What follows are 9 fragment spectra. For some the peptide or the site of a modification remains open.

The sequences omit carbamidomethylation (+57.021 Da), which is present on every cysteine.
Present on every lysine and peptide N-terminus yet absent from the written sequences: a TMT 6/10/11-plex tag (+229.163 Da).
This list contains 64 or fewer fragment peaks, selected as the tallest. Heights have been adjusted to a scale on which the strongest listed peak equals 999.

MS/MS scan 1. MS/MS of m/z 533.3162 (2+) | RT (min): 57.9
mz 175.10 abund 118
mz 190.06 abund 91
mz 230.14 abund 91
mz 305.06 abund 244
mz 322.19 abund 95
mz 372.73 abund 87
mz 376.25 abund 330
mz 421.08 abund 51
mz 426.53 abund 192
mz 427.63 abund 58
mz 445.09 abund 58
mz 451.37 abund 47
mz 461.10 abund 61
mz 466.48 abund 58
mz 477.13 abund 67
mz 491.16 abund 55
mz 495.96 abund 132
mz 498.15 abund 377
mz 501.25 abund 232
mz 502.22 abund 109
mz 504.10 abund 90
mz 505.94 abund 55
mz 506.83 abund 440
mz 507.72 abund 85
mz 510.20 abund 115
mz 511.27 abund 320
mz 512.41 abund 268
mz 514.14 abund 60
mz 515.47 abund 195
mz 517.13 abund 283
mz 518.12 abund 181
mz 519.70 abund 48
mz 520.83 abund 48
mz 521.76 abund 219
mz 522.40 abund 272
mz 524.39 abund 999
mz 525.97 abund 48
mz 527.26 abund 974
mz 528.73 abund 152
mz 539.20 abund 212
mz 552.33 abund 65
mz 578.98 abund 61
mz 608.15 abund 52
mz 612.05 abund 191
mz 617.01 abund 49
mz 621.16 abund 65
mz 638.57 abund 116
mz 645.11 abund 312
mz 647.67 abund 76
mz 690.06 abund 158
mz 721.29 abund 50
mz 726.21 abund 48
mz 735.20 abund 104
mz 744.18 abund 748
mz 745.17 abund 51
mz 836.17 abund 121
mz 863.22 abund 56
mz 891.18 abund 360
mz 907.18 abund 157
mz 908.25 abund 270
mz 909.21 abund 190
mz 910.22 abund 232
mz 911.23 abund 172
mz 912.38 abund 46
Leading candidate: TNSLVFR
Estimated probability: 0.45
Also possible: none close
Marked peaks:
175.10 → y1
305.06 → y2-NH3
322.19 → y2
421.08 → y3
445.09 → b2
504.10 → a3
514.14 → b3-H2O
517.13 → y4-NH3
524.39 → prec-H2O++
621.16 → y5
645.11 → b4
726.21 → b5-H2O
735.20 → y6
744.18 → b5
745.17 → b5 M+1
863.22 → a6
891.18 → b6

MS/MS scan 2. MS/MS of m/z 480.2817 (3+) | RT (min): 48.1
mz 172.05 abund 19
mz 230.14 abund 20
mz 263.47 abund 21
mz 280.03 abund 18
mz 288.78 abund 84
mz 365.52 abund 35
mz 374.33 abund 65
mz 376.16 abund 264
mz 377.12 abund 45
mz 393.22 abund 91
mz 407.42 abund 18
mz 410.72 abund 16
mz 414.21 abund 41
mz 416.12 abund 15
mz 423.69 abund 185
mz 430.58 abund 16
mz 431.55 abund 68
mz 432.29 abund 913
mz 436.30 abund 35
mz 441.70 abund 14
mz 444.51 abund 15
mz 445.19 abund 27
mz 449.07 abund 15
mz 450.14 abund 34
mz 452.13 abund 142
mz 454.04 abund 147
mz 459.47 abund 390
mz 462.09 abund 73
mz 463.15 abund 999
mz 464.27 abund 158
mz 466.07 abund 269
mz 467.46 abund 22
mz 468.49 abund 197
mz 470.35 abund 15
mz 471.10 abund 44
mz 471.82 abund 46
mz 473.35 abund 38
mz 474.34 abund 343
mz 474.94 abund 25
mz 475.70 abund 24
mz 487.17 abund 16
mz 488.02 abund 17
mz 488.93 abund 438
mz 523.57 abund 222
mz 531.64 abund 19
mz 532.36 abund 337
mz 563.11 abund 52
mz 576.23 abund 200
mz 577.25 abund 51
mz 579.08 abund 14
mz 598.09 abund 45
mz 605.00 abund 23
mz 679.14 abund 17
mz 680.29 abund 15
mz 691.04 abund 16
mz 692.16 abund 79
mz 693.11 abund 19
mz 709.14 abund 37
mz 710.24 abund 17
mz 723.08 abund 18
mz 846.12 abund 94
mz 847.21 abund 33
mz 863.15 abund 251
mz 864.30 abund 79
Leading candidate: unknown

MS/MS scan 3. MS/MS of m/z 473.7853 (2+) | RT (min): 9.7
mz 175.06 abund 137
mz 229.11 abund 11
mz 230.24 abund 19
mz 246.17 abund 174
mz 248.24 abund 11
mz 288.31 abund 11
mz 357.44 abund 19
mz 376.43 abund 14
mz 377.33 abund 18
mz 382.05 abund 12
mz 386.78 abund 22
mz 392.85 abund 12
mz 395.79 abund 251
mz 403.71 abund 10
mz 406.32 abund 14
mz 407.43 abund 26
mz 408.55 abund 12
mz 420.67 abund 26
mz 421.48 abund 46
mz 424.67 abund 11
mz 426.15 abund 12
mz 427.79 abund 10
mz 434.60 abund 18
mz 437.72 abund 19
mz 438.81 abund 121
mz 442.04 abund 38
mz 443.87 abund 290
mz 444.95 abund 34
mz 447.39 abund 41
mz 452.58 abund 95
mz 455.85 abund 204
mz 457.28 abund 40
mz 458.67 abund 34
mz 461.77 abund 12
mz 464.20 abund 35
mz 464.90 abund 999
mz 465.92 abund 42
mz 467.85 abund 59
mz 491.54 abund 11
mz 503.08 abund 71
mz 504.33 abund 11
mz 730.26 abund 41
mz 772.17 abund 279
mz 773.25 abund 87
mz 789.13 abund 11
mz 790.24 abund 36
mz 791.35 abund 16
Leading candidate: no peptide assigned

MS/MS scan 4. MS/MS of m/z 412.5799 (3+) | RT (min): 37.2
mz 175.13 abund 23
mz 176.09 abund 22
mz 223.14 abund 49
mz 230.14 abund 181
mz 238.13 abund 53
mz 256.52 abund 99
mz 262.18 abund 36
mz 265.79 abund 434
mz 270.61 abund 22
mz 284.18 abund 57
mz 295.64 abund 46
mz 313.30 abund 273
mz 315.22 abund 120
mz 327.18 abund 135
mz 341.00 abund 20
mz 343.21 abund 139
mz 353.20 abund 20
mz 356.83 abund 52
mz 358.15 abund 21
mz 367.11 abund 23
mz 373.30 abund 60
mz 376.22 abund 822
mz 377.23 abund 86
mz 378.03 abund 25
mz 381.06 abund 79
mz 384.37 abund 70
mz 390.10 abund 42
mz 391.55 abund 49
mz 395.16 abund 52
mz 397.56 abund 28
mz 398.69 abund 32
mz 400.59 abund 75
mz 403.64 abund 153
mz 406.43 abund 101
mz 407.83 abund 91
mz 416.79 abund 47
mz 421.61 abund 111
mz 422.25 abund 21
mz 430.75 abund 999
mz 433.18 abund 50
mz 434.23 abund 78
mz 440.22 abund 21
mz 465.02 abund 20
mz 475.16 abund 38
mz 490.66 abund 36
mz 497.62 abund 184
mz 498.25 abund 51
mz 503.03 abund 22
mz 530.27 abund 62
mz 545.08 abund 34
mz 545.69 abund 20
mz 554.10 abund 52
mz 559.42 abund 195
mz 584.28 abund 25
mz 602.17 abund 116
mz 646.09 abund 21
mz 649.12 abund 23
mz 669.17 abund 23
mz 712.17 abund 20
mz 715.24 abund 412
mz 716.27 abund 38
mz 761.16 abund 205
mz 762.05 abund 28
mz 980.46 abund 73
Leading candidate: unknown

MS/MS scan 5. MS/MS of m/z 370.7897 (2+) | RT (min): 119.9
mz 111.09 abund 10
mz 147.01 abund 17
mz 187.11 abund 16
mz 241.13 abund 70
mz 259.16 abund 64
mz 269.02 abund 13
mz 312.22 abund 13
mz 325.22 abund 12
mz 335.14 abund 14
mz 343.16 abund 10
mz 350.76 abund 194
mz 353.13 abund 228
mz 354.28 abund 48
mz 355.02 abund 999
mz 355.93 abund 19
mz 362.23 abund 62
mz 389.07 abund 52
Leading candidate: unidentified

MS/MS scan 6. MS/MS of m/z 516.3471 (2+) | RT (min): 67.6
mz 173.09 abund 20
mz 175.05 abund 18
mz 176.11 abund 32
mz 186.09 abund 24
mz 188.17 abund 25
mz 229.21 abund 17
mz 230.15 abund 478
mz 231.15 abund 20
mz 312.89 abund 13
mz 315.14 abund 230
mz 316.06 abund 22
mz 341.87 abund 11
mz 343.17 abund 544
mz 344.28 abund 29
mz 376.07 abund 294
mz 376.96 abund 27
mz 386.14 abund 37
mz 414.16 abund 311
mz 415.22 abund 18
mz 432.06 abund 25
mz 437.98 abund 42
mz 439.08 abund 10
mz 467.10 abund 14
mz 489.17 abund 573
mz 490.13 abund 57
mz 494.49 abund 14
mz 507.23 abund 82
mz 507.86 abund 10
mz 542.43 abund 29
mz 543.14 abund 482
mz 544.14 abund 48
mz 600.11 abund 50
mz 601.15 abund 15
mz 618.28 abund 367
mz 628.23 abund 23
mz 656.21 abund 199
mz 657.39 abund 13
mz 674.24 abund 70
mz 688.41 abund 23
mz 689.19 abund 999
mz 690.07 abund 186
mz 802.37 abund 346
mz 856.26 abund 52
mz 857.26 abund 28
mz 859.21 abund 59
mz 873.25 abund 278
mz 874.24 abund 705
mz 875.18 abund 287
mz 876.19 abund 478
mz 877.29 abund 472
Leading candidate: no reliable match

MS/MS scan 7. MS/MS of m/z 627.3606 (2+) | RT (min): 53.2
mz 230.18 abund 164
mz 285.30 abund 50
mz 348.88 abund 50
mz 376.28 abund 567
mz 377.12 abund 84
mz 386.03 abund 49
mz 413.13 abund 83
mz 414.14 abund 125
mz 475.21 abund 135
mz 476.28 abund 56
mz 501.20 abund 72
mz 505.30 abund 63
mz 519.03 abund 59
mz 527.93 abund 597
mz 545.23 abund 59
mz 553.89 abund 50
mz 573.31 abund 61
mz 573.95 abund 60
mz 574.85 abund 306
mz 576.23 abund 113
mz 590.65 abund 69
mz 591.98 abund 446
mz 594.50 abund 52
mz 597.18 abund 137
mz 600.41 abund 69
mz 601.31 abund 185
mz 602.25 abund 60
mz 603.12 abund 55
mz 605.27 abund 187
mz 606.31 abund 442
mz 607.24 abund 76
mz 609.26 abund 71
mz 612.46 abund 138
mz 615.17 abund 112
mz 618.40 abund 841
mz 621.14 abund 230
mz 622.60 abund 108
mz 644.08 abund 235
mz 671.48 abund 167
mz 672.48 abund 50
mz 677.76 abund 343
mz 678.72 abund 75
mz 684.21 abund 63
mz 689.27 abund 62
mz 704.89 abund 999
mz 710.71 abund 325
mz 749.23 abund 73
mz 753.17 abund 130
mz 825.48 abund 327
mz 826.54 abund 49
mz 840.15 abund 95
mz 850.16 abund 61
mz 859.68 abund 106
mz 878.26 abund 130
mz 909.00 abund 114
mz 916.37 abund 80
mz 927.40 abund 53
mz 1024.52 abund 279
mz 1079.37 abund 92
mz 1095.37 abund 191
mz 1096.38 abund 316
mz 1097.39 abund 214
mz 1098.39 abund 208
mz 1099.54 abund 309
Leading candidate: no reliable match

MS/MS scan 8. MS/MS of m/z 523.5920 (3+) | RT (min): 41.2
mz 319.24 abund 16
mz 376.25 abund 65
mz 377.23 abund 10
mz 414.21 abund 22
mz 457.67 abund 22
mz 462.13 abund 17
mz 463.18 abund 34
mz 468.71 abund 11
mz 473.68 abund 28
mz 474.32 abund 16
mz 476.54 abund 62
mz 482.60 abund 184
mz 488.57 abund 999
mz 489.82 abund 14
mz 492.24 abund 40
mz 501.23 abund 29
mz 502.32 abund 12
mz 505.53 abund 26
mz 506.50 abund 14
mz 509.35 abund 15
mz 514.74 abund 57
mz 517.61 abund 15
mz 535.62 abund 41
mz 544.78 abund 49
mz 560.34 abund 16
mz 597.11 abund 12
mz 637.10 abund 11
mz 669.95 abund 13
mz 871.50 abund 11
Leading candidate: no reliable match

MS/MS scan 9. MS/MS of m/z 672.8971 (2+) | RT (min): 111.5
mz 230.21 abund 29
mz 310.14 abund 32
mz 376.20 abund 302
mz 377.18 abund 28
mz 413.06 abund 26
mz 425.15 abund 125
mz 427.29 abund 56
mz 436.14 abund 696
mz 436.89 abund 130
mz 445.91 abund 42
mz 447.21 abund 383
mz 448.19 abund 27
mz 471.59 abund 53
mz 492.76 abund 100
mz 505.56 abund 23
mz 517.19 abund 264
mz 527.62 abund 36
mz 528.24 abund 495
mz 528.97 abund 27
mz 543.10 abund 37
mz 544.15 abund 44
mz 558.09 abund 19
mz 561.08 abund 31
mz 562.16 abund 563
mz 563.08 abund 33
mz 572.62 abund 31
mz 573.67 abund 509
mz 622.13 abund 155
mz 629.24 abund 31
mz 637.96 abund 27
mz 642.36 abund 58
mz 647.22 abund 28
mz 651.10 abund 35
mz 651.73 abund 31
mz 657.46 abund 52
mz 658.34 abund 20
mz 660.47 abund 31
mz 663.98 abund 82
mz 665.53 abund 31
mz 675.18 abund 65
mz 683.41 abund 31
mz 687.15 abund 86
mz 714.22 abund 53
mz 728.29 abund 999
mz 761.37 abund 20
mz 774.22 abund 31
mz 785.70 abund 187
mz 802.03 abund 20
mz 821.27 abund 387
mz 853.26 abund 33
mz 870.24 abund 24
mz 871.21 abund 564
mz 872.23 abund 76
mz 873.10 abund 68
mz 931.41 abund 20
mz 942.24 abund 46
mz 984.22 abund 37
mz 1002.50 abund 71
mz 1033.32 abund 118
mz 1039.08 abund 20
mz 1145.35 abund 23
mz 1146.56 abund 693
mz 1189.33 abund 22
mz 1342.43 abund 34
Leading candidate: IAEVLNGLMR
Estimated probability: 0.30
Also possible: LEATNNPK (0.05)
Marked peaks (best match):
492.76 → y9-H2O++
642.36 → b4
663.98 → prec-H2O++
931.41 → y8
1002.50 → y9

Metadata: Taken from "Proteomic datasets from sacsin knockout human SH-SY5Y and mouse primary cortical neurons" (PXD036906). This one is from Mus musculus. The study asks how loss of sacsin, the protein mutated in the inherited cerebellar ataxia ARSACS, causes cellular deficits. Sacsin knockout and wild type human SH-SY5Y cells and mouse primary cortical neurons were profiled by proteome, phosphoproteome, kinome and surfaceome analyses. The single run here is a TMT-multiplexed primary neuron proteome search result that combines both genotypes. Digested with trypsin. Ions fragmented via CID. Low-resolution MS/MS; allow 0.5 m/z on fragment masses.